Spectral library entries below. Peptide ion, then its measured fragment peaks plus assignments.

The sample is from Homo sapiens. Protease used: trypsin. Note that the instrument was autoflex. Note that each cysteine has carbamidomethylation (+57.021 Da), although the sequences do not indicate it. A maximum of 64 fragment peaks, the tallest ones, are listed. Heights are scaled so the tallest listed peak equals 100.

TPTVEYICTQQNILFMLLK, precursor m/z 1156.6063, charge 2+
260.195	9	y2
262.146	9	?
300.153	36	b3
347.225	7	?
365.103	11	?
372.218	7	?
381.219	22	b4-18
427.226	11	?
504.325	33	y4
506.314	9	?
510.255	9	b5-18
528.265	68	b5
632.227	7	?
651.388	24	y5
652.381	15	?
663.324	8	?
669.379	7	?
691.327	60	b6
703.368	7	internal PTVEYI
730.372	7	?
732.360	7	?
745.328	9	?
764.476	20	y6
775.369	10	?
787.406	12	?
804.413	100	b7
805.440	18	?
816.406	9	?
831.404	9	?
867.451	8	?
877.540	10	?
877.565	11	y7
880.332	8	?
899.382	7	?
904.943	22	?
905.287	9	?
947.434	9	?
964.452	9	b8
970.483	21	?
991.588	8	y8
994.422	12	?
998.999	8	?
1001.449	10	?
1034.478	9	?
1044.361	9	?
1047.488	8	b9-18
1065.482	18	b9
1067.502	7	?
1068.497	11	?
1092.064	9	?
1093.477	9	?
1102.636	12	y9-17
1106.070	8	y18(2+)
1111.997	7	?
1120.672	11	?
1147.022	7	?
1147.626	8	?
1148.084	14	prec-17(2+)
1149.104	15	?
1224.618	8	?
1251.619	8	?
1322.626	17	?
1508.796	15	y12
1510.781	7	?
How sure: firm

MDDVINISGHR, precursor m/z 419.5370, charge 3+
213.094	8	?
226.155	7	?
269.109	7	?
278.148	5	?
282.117	8	internal SGH
295.151	10	y2-17
300.197	8	?
303.162	10	?
330.126	14	internal DDV
339.586	11	?
344.096	11	b3-18
346.662	16	?
347.660	8	?
352.173	9	y3-17
362.101	12	b3
369.196	10	y3
369.205	6	?
370.202	13	?
395.158	7	?
410.195	6	?
435.230	7	?
438.224	9	y4-18
439.198	11	y4-17
448.204	7	?
456.232	70	y4
457.220	7	?
459.585	6	?
461.167	13	b4
465.141	6	?
473.220	9	?
481.246	7	?
484.269	8	?
484.769	10	?
487.232	7	?
496.328	8	?
502.148	8	?
506.303	6	?
524.143	8	?
546.249	10	?
560.350	6	?
569.309	52	y5
574.264	6	b5
578.182	11	?
578.302	7	?
579.306	14	?
595.396	7	?
597.276	7	?
598.295	7	?
644.344	7	?
666.326	23	y6-17
683.355	100	y6
688.295	5	b6
692.320	8	?
693.342	7	?
694.321	27	?
696.328	6	?
719.392	5	?
740.387	9	?
741.375	7	?
762.385	7	?
779.405	15	y7-17
796.425	8	?
808.429	6	?
848.491	8	?
How sure: firm